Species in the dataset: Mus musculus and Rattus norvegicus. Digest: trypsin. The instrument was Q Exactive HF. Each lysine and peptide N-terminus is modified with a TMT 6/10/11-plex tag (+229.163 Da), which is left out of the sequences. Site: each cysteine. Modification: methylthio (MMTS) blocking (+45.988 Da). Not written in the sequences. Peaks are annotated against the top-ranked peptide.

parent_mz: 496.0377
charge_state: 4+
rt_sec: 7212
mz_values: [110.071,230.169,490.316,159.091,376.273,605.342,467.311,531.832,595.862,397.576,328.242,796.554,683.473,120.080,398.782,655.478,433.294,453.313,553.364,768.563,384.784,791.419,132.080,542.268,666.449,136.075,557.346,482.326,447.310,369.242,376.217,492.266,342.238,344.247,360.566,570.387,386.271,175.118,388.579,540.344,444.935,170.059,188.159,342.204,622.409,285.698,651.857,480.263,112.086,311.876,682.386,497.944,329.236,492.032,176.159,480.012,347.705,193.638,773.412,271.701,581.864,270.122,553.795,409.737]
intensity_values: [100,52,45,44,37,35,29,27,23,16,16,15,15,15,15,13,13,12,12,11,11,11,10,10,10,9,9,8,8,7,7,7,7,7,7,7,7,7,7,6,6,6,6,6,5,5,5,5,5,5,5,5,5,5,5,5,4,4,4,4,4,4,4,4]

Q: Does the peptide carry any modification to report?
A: No.

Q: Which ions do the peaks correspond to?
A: y1 +K = 376.273, y2 +G = 433.294, y3 +G = 490.316, y4 +D = 605.342, y5 +W = 791.419, b1 +R = 386.271, b1++ = 193.638, b3 +LA = 570.387, b3++ = 285.698, b4 +L = 683.473, b4++ = 342.238, b5 +L = 796.554, b5++ = 398.782, b6++ +H = 467.311, b6+++ = 311.876, b7++ +E = 531.832, b8++ +Q = 595.862, b8+++ = 397.576, b10+++ +WD = 497.944, y5-H2O = 773.412, b2-NH3 = 482.326, b3-NH3 = 553.364, b4-NH3 = 666.449, a4 = 655.478, a5 = 768.563, immonium H = 110.071, immonium R-NH3 = 112.086, immonium W = 159.091, cleaved tag = 230.169

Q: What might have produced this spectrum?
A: RLALLHEQWDGGK [99%]

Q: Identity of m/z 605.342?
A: At m/z 605.342 the ion is y4, which denotes the last 4 residues (DGGK), charge 1+.

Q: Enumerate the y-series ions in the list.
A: y1, y2, y3, y4 and y5.

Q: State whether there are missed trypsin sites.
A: 1 (after R1).